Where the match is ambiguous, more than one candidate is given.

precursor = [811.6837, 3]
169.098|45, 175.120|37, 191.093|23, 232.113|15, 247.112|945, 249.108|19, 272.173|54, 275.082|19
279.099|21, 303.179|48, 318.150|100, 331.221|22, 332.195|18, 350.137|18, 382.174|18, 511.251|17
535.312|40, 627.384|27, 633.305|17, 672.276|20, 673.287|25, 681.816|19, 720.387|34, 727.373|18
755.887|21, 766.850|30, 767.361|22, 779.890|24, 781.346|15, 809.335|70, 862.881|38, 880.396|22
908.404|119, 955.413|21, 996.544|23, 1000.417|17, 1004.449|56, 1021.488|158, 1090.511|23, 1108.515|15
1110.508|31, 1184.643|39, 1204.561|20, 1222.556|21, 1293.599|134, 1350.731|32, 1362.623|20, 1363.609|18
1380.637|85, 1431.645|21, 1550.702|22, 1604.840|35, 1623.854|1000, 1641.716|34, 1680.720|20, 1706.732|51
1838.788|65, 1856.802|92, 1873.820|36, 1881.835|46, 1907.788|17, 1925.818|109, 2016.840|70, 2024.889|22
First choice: YDAANHHVISNASC[+57.0215]TTNC[+57.0215]VAPM
How sure: 0.99
Modifications: carbamidomethylation on C14 and carbamidomethylation on C18 | Theoretical neutral mass: 2432.0307 Da | Cleavages seen: 15 of 21 | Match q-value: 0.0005 | Neutral mass: 2432.029 Da | Termini: one end was not made by the enzyme | Residues the ladder does not order: Y1-D2, A4-H6, C14-T15, T16-N17, P21-M22
Peak annotations:
- y2+ +PM, 247.112
- y3+ +A, 318.150
- b2+ +YD, 279.099
- b3+ +A, 350.137
- b6+ +ANH, 672.276
- b7+ +H, 809.335
- b8+ +V, 908.404
- b9+ +I, 1021.488
- b9++, 511.251
- b10+ +S, 1108.515
- b11+ +N, 1222.556
- b12+ +A, 1293.599
- b13+ +S, 1380.637
- b15+ +C[+57.0215]T, 1641.716
- b17+ +TN, 1856.802
- b18+ +C[+57.0215], 2016.840
- b10-H2O+, 1090.511
- b11-H2O+, 1204.561
- b13-H2O+, 1362.623
- b13-NH3+, 1363.609
- b13-H2O++, 681.816
- b16-H2O++, 862.881
- b17-H2O+, 1838.788
- b18-NH3++, 1000.417
- a7+, 781.346
- int(AP), 169.098
- int(NC[+57.0215]), 275.082

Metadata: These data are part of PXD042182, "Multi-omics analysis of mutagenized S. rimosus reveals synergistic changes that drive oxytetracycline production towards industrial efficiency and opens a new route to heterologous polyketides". The sample originates from Streptomyces rimosus subsp. rimosus. Conditions of this sample: material: cells. The peptides result from digestion with trypsin. Data acquired on Q Exactive HF. Multiply charged fragments may be listed at their singly charged m/z, since the data were charge-deconvoluted.